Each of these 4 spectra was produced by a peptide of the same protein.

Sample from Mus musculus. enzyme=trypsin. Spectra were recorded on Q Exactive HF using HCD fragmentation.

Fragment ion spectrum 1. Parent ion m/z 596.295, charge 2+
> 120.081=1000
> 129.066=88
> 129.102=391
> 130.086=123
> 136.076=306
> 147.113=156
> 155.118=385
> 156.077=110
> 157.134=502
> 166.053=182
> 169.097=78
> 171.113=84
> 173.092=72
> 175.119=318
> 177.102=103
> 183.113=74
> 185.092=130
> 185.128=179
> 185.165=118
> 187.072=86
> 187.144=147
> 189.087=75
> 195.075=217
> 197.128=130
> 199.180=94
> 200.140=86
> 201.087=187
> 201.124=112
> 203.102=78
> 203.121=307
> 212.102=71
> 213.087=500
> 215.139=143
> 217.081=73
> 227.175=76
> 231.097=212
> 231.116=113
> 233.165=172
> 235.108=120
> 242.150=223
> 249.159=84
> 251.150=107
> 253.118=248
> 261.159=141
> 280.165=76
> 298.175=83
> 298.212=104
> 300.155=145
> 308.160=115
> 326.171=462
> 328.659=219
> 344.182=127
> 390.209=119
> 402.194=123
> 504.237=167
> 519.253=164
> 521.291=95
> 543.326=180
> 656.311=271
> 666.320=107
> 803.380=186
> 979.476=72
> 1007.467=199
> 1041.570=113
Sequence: ALGFFHEQSR
Confidence in the match: 0.90
Ion assignments:
imm(F) 120.08
a_2 157.13
y_1 175.12
b_2 185.13
b_3 242.15
y_5^2+ 328.66
y_3 390.21
y_6^2+ 402.19
y_8^2+ 504.24
y_4 519.25
y_5 656.31
y_6 803.38
y_8 1007.47

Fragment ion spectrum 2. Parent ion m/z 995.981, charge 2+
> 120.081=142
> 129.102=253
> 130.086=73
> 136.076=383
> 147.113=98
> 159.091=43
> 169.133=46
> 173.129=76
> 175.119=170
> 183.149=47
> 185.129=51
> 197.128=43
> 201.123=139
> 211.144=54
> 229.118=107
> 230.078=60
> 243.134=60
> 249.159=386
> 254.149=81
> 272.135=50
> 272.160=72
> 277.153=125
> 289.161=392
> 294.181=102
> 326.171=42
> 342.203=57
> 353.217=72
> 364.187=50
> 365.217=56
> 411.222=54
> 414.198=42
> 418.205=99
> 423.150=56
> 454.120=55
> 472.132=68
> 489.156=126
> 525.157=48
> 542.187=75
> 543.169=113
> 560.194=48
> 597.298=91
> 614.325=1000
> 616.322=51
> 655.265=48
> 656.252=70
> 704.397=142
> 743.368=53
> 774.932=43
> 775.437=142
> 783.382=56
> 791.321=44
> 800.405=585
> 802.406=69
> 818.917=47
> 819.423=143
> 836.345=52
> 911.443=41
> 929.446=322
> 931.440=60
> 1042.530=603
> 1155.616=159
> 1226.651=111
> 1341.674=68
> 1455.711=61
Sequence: LYSGDNDAILEWPVENR
Confidence in the match: 0.99
Ion assignments:
imm(Y) 136.08
imm(W) 159.09
internal-PV-CO 169.13
y_1 175.12
internal-AI 185.13
internal-PV 197.13
internal-VE-CO 201.12
internal-VE 229.12
internal-DN 230.08
internal-LE 243.13
a_2 249.16
y_2-NH3 272.14
b_2 277.15
y_2 289.16
internal-PVE 326.17
b_3 364.19
internal-NDAI 414.20
y_3 418.21
internal-YSGD 423.15
y_5-NH3 597.30
y_5 614.33
y_6-NH3 783.38
y_6 800.41
b_8 836.35
y_7-H2O 911.44
y_7 929.45
y_8 1042.53
y_9 1155.62
y_10 1226.65
y_11 1341.67
y_12 1455.71

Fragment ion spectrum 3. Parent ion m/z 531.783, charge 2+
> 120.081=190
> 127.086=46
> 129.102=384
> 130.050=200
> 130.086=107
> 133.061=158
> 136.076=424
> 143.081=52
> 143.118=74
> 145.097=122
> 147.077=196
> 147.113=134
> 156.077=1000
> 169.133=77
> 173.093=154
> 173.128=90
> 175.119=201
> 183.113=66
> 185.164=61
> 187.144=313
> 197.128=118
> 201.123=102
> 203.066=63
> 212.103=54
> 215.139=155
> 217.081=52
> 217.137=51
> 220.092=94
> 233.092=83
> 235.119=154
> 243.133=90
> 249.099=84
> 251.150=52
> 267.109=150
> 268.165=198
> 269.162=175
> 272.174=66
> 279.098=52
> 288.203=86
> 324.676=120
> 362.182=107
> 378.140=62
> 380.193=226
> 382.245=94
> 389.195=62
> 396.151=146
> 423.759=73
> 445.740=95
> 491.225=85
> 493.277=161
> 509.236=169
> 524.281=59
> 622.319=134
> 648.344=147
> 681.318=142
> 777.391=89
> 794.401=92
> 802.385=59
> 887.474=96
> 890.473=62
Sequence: ATIEHEILH
Confidence in the match: 0.99
Ion assignments:
a_2 145.10
y_1 156.08
b_2 173.09
y_2-H2O 251.15
b_3-H2O 268.17
y_2 269.16
y_5^2+ 324.68
internal-EHE-H2O 378.14
y_6-H2O^2+ 380.19
y_3 382.25
y_6^2+ 389.20
internal-EHE 396.15
y_7^2+ 445.74
y_4-H2O 493.28
internal-IEHE 509.24
y_5 648.34
b_6 681.32
y_6 777.39
b_7 794.40
y_7 890.47

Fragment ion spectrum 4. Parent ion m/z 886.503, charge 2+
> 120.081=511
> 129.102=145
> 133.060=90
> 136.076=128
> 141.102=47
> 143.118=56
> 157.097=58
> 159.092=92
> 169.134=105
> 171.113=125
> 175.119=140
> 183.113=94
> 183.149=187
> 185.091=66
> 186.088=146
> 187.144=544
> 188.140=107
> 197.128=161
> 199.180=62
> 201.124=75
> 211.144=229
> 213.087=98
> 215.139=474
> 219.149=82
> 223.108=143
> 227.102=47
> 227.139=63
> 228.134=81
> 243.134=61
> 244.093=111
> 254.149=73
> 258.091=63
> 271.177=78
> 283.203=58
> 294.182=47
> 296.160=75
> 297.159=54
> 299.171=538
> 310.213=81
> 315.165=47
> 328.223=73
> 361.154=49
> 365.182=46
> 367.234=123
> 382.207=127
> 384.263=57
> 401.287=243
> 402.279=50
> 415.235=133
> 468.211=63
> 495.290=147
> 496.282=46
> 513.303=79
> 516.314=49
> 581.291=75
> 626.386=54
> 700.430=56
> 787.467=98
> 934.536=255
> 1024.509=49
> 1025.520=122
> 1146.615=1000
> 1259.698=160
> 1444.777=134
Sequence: TIIGQLPDFSAIDLIR
Confidence in the match: 0.99
Ion assignments:
imm(F) 120.08
internal-IG-CO 143.12
internal-IG 171.11
y_1 175.12
internal-LP-CO 183.15
internal-PD-CO 185.09
internal-GQ 186.09
a_2 187.14
b_2-H2O 197.13
internal-LP 211.14
internal-PD 213.09
b_2 215.14
y_2-NH3 271.18
internal-IGQ 299.17
b_3-H2O 310.21
b_3 328.22
b_4-H2O 367.23
y_3-NH3 384.26
y_3 401.29
b_5-H2O 495.29
b_5 513.30
y_4 516.31
b_6 626.39
y_6 700.43
y_7 787.47
y_8 934.54
y_10 1146.62
y_11 1259.70
y_13 1444.78

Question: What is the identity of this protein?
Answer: Meprin A subunit alpha (Mep1a, P28825).

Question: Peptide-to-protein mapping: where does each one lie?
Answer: ATIEHEILH (150-158), ALGFFHEQSR (159-168), TIIGQLPDFSAIDLIR (236-251), LYSGDNDAILEWPVENR (489-505).

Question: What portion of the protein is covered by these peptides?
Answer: They cover 52 of 747 residues (7%).